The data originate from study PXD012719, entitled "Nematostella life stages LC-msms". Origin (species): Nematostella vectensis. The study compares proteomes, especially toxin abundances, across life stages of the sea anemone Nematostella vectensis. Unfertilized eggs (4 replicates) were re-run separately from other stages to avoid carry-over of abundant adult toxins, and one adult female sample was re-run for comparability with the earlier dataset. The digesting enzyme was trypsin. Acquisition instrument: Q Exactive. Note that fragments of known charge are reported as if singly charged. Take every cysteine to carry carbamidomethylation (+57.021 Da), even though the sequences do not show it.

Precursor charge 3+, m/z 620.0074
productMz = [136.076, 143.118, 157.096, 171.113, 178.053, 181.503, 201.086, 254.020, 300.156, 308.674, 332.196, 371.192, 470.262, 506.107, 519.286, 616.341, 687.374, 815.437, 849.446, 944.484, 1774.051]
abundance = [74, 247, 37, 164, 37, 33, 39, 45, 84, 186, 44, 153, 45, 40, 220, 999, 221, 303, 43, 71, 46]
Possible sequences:
1. GLEAVLAFLEGAAPSISGR - confident, 99%
Molecular formula: C83H136N22O26; Theoretical neutral mass: 1856.9996 Da; Precursor error: +0.4 ppm; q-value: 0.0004; Observed mass: 1857.000 Da; Residues whose order the peaks leave open: G1-L2, L6-L9, G11-A12, S15-R19
What each peak is: y5+ (519.286), y6+ (616.341), y6++ (308.674), y7+ (687.374), y9+ (815.437), y10+ (944.484), b2+ (171.113), b3+ (300.156), b4+ (371.192), b5+ (470.262), a2+ (143.118), internal EA (201.086), internal LAF (332.196)